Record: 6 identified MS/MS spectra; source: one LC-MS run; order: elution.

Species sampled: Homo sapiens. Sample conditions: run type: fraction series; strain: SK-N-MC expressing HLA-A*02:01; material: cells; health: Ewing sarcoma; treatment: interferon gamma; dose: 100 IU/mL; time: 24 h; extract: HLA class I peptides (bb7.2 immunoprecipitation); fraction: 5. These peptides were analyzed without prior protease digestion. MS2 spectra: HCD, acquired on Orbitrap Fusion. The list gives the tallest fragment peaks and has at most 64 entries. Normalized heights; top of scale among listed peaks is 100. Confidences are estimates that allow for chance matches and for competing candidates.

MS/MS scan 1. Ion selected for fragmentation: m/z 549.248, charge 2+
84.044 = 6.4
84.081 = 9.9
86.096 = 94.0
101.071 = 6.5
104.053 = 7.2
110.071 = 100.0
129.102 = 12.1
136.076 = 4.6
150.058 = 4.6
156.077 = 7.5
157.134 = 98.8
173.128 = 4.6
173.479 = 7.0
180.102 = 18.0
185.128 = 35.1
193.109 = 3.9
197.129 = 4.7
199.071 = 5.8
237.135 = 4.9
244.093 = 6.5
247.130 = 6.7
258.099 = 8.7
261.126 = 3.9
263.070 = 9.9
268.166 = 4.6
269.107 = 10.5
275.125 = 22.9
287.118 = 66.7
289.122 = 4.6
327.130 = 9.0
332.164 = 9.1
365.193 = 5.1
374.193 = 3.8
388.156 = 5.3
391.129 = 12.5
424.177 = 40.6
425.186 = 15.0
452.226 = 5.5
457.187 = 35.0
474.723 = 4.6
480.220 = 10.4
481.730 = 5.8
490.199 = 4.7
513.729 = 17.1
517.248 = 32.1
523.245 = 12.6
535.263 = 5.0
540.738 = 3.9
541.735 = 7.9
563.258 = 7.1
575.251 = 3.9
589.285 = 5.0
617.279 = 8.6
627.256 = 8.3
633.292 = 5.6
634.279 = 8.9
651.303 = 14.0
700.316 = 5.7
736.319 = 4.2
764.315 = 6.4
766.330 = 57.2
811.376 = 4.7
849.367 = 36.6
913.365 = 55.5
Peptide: ALM(+15.99)DQVHHM
Chance of being right: 99%
Calculated monoisotopic mass: 1096.4794 Da
Bond coverage: 8 of 8
Species: Homo sapiens
Stretches of unproven order: none
Peaks accounted for: 84.044 is immonium Q-NH3, 86.096 is immonium L/I, 101.071 is immonium Q, 104.053 is immonium M, 110.071 is immonium H, 150.058 is y1, 157.134 is a2, 185.128 is b2, 237.135 is VH internal, 244.093 is DQ internal, 247.130 is HH-CO internal, 261.126 is LM(+15.99) internal, 263.070 is M(+15.99)D internal, 268.166 is b3-CH4SO, 269.107 is y2-H2O, 275.125 is HH internal, 287.118 is y2, 332.164 is b3, 365.193 is QVH internal, 374.193 is VHH internal, 391.129 is M(+15.99)DQ internal, 424.177 is y3, 425.186 is y7-CH4SO²⁺, 457.187 is y7²⁺, 474.723 is b8²⁺, 480.220 is DQVH internal, 481.730 is y8-CH4SO²⁺, 490.199 is M(+15.99)DQV internal, 513.729 is y8²⁺, 517.248 is parent-CH4SO²⁺, 523.245 is y4, 540.738 is parent-NH3²⁺, 575.251 is b5, 634.279 is y5-NH3, 651.303 is y5, 766.330 is y6, 811.376 is b7, 849.367 is y7-CH4SO, 913.365 is y7

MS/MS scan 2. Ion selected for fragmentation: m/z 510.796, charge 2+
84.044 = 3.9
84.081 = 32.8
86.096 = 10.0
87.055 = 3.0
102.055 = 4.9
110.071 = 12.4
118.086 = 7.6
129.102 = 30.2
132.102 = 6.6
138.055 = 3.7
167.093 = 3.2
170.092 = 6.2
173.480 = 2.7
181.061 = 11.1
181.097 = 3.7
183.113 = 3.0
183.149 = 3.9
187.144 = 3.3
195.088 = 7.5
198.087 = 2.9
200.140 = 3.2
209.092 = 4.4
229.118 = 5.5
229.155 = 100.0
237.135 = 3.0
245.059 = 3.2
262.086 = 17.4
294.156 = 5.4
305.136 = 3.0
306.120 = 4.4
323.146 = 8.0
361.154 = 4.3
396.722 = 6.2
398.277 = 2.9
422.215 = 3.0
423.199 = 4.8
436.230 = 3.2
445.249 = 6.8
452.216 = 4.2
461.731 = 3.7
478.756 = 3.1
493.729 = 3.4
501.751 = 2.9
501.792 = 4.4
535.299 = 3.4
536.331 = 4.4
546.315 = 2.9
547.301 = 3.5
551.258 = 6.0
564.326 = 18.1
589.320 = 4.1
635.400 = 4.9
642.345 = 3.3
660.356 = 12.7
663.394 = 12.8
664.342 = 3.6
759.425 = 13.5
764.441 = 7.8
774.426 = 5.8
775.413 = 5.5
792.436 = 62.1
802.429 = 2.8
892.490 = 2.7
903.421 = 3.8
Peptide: KLQGHVEPL
Chance of being right: 99%
Calculated monoisotopic mass: 1019.5764 Da
Bond coverage: 5 of 8
Species: Homo sapiens
Stretches of unproven order: L2-H5
Peaks accounted for: 84.044 is immonium E-H2O, 84.081 is immonium K-NH3, 86.096 is immonium L/I, 102.055 is immonium E, 110.071 is immonium H, 132.102 is y1, 167.093 is GH-CO internal, 195.088 is GH internal, 229.118 is VE internal, 229.155 is y2, 237.135 is HV internal, 294.156 is GHV internal, 323.146 is QGH internal, 396.722 is b7²⁺, 422.215 is QGHV internal, 423.199 is GHVE internal, 436.230 is LQGH internal, 445.249 is b8²⁺, 501.792 is parent-H2O²⁺, 536.331 is a5, 546.315 is b5-H2O, 547.301 is b5-NH3, 564.326 is b5, 635.400 is a6, 663.394 is b6, 764.441 is a7, 774.426 is b7-H2O, 775.413 is b7-NH3, 792.436 is b7, 892.490 is y8

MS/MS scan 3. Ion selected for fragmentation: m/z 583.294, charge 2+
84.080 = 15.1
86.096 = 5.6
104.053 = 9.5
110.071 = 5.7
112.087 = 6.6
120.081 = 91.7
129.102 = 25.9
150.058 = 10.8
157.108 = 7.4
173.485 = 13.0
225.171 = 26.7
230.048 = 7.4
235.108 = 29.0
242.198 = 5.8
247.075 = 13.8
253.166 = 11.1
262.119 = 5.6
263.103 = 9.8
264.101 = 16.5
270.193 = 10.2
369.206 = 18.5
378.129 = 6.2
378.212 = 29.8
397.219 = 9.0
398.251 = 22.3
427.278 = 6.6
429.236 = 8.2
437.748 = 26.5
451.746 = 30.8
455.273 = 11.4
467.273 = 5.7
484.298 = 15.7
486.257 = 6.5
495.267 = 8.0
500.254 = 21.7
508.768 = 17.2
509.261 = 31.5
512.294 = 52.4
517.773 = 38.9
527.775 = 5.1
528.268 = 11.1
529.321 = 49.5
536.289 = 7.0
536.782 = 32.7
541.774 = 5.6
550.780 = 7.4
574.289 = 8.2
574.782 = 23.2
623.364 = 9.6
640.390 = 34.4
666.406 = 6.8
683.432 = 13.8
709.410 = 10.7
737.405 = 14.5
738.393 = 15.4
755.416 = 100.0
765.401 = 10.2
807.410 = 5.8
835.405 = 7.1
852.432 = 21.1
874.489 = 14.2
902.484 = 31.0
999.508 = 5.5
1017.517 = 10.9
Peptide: RLQGGKDFNM
Chance of being right: 99%
Calculated monoisotopic mass: 1164.5710 Da
Bond coverage: 8 of 9
Stretches of unproven order: R1-L2
Peaks accounted for: 84.080 is immonium K-NH3, 86.096 is immonium L/I, 104.053 is immonium M, 112.087 is immonium R-NH3, 120.081 is immonium F, 150.058 is y1, 235.108 is DF-CO internal, 242.198 is a2, 247.075 is y2-NH3, 253.166 is b2-NH3, 262.119 is FN internal, 263.103 is DF internal, 264.101 is y2, 270.193 is b2, 369.206 is b7-H2O²⁺, 378.212 is b7²⁺, 398.251 is b3, 427.278 is a4, 451.746 is b8²⁺, 455.273 is b4, 484.298 is a5, 495.267 is b5-NH3, 500.254 is b9-NH3²⁺, 508.768 is b9²⁺, 512.294 is b5, 574.289 is parent-H2O²⁺, 574.782 is parent-NH3²⁺, 623.364 is b6-NH3, 640.390 is b6, 737.405 is b7-H2O, 738.393 is b7-NH3, 755.416 is b7, 874.489 is a8, 902.484 is b8, 999.508 is b9-NH3

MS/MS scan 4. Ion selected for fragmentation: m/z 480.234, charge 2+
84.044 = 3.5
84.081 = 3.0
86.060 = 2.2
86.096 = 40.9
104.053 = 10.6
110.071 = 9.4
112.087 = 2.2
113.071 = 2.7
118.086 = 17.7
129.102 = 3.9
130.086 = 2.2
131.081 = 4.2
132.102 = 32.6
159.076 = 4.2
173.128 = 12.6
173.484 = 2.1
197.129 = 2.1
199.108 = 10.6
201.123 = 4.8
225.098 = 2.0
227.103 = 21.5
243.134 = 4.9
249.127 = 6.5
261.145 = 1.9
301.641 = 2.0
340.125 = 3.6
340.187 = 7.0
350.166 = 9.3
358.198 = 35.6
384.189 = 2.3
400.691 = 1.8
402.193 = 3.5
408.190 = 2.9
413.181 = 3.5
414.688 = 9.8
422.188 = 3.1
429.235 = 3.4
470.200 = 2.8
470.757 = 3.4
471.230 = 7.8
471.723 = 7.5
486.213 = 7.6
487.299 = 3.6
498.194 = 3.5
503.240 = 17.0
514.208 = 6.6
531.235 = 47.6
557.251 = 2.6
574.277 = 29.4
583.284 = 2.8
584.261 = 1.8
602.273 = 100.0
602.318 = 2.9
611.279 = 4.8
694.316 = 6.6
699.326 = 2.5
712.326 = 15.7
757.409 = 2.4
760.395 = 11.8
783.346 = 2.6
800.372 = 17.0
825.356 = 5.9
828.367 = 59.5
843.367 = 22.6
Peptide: RMGGEAPEL
Chance of being right: 99%
Calculated monoisotopic mass: 958.4542 Da
Bond coverage: 5 of 8
Species: Homo sapiens
Stretches of unproven order: R1-G4
Peaks accounted for: 84.044 is immonium E-H2O, 86.096 is immonium L/I, 104.053 is immonium M, 112.087 is immonium R-NH3, 132.102 is y1, 199.108 is PE-CO internal, 227.103 is PE internal, 243.134 is y2-H2O, 261.145 is y2, 301.641 is b6²⁺, 340.187 is y3-H2O, 350.166 is b7²⁺, 358.198 is y3, 402.193 is b4, 414.688 is b8²⁺, 429.235 is y4, 471.230 is parent-H2O²⁺, 471.723 is parent-NH3²⁺, 503.240 is a5, 514.208 is b5-NH3, 531.235 is b5, 574.277 is a6, 584.261 is b6-H2O, 602.273 is b6, 699.326 is b7, 800.372 is a8, 828.367 is b8

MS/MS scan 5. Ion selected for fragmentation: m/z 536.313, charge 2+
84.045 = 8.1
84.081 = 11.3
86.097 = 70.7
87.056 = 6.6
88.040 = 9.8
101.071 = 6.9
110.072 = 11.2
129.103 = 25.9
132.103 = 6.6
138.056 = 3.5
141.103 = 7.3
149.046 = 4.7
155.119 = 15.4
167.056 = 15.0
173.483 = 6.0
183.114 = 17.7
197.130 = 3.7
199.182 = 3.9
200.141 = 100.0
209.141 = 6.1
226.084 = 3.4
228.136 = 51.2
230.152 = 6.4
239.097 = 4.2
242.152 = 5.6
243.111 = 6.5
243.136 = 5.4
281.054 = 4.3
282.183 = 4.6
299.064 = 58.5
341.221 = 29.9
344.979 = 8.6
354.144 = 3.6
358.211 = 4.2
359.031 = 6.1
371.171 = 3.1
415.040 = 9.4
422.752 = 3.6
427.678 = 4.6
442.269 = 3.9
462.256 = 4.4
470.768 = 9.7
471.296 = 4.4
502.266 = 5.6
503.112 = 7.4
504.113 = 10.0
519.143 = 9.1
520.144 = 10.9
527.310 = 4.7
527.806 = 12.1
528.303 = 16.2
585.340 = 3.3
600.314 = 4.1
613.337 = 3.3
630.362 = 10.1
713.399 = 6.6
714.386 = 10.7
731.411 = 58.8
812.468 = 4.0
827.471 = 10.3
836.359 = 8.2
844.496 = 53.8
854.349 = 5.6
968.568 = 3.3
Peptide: NLITKQNQL
Chance of being right: 99%
Calculated monoisotopic mass: 1070.6084 Da
Bond coverage: 6 of 8
Species: Homo sapiens
Stretches of unproven order: N1-L2, Q6-N7
Peaks accounted for: 84.045 is immonium Q-NH3, 84.081 is immonium K-NH3, 86.097 is immonium L/I, 87.056 is a1, 101.071 is immonium Q, 132.103 is y1, 200.141 is a2, 228.136 is b2, 230.152 is TK internal, 242.152 is y2-H2O, 243.111 is QN internal, 243.136 is y2-NH3, 341.221 is b3, 358.211 is TKQ internal, 371.171 is QNQ internal, 422.752 is y7²⁺, 442.269 is b4, 462.256 is b8-NH3²⁺, 470.768 is b8²⁺, 471.296 is ITKQ internal, 502.266 is y4, 527.310 is parent-H2O²⁺, 527.806 is parent-NH3²⁺, 613.337 is y5-NH3, 630.362 is y5, 713.399 is y6-H2O, 714.386 is y6-NH3, 731.411 is y6, 812.468 is b7, 827.471 is y7-NH3, 844.496 is y7

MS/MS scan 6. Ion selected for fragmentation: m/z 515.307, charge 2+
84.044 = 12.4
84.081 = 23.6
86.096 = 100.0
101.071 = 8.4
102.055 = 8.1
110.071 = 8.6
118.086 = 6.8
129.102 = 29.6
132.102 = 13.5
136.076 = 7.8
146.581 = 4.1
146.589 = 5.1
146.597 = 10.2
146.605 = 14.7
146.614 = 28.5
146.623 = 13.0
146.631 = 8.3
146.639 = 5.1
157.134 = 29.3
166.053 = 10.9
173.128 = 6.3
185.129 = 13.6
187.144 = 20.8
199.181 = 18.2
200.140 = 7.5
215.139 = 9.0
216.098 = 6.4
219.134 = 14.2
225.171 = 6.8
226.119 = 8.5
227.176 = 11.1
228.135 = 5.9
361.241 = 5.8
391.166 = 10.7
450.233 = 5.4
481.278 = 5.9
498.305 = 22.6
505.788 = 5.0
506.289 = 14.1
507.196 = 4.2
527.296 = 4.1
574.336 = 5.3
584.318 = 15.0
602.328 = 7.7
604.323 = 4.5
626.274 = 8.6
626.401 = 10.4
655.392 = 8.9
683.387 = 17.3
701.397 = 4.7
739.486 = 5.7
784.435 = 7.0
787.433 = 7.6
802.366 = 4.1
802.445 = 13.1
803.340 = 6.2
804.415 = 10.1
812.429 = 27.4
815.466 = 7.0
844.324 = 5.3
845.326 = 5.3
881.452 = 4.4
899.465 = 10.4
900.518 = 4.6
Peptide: RLLDKITNG
Chance of being right: 85%
Calculated monoisotopic mass: 1028.5978 Da
Bond coverage: 3 of 8
Species: Homo sapiens
Stretches of unproven order: R1-D4, T7-G9
Peaks accounted for: 84.081 is immonium K-NH3, 86.096 is immonium L/I, 361.241 is b6-H2O²⁺, 481.278 is b4-NH3, 498.305 is b4, 626.401 is b5, 739.486 is b6
Further peaks fit a co-eluting peptide: RIQEGVESL, charge 2, m/z 515.78; its peaks: 132.102 is y1, 219.134 is y2, 527.296 is b4, 584.318 is b5, 683.387 is b6, 812.429 is b7